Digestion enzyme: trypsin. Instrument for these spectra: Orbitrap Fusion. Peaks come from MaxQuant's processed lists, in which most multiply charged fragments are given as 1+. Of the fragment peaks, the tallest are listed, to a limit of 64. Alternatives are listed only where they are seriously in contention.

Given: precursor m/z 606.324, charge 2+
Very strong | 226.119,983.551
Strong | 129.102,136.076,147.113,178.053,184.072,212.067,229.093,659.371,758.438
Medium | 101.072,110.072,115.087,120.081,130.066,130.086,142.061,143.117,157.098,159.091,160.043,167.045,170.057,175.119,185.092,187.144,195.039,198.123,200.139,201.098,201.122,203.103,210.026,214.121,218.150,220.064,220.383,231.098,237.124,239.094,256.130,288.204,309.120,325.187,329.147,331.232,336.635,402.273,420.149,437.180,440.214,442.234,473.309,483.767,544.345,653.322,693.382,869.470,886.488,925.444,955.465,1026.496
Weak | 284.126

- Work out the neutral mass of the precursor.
  1210.633 Da = 2 × (m/z − 1.00728).

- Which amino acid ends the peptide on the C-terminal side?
  It is lysine (K).

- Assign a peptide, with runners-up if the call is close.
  {"NNPQVDAAALAK": "high, 99%"}

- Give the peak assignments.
  101.072 is immonium Q, 129.102 is y1-H2O, 130.086 is y1-NH3, 147.113 is y1, 198.123 is internal-PQ-CO, 200.139 is y2-H2O, 201.098 is a2, 201.122 is y2-NH3, 212.067 is b2-NH3, 214.121 is internal-AAA, 218.150 is y2, 226.119 is internal-PQ, 229.093 is b2, 309.120 is b3-NH3, 325.187 is internal-PQV, 329.147 is internal-DAAA, 331.232 is y3, 402.273 is y4, 437.180 is b4-NH3, 440.214 is internal-PQVD, 473.309 is y5, 483.767 is y10-NH3++, 544.345 is y6, 659.371 is y7, 758.438 is y8, 869.470 is y9-NH3, 886.488 is y9, 983.551 is y10

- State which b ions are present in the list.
  b2.